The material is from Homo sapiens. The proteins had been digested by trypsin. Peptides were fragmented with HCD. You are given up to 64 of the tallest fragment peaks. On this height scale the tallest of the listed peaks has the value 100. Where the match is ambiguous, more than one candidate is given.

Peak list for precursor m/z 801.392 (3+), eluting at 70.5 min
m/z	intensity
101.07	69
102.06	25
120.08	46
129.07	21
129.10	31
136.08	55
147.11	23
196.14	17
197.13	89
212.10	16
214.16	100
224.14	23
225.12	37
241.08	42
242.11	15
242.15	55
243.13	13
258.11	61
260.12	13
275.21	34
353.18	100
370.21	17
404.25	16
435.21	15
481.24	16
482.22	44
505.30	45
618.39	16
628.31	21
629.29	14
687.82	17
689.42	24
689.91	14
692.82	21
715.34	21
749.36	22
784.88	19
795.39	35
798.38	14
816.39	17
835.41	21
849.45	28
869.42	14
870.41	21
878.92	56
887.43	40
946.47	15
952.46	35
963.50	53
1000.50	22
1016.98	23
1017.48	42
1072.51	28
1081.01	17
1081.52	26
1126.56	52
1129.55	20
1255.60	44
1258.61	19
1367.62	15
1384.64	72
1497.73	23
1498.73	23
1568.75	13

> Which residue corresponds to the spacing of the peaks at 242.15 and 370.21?
The spacing of 128.06 matches glutamine (Q), whose residue mass is 128.06.

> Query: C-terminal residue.
Residue: lysine (K).

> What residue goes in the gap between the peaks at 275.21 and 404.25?
Subtraction gives 129.04, which matches the residue mass of glutamate (E) (129.04).

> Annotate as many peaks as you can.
{"y1 +K": 147.11, "y2 +K": 275.21, "y3 +E": 404.25, "y4 +T": 505.30, "y5 +L": 618.39, "y6 +A": 689.42, "y7 +C[Carbamidomethyl]": 849.45, "y8 +N": 963.50, "y9 +Y": 1126.56, "y10 +E": 1255.60, "y10 2+": 628.31, "y11 +E": 1384.64, "y11 2+": 692.82, "y12 +I": 1497.73, "y12 2+": 749.36, "y13 2+ +A": 784.88, "y14 2+ +T": 835.41, "y15 2+ +S": 878.92, "y16 2+ +F": 952.46, "y17 2+ +E": 1016.98, "y18 2+ +Q": 1081.01, "b2 +QL": 242.15, "b3 +Q": 370.21, "y1-H2O": 129.10, "y8-NH3": 946.47, "y11-NH3": 1367.62, "y15-NH3 2+": 870.41, "y18-NH3 2+": 1072.51, "b2-H2O": 224.14, "b2-NH3": 225.12, "b3-NH3": 353.18, "b4-H2O": 481.24, "b4-NH3": 482.22, "b5-NH3": 629.29, "b6-H2O": 715.34, "b7-H2O": 816.39, "b8-H2O": 887.43, "b9-H2O": 1000.50, "b10-H2O": 1129.55, "b11-H2O": 1258.61, "a1": 101.07, "a2": 214.16, "p-H2O 3+": 795.39, "internal-STA-H2O": 242.11, "internal-IE": 243.13, "internal-QE": 258.11, "internal-STA": 260.12, "E immonium": 102.06, "F immonium": 120.08, "Y immonium": 136.08, "y17 2+ isotope": 1017.48, "y18 2+ isotope": 1081.52, "y12 isotope": 1498.73}

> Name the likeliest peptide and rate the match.
1) QLQEFSTAIEEYNC[Carbamidomethyl]ALTEKK 0.99

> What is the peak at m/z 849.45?
m/z 849.45 is labelled y7, which refers to the last 7 residues (CALTEKK), charge 1+.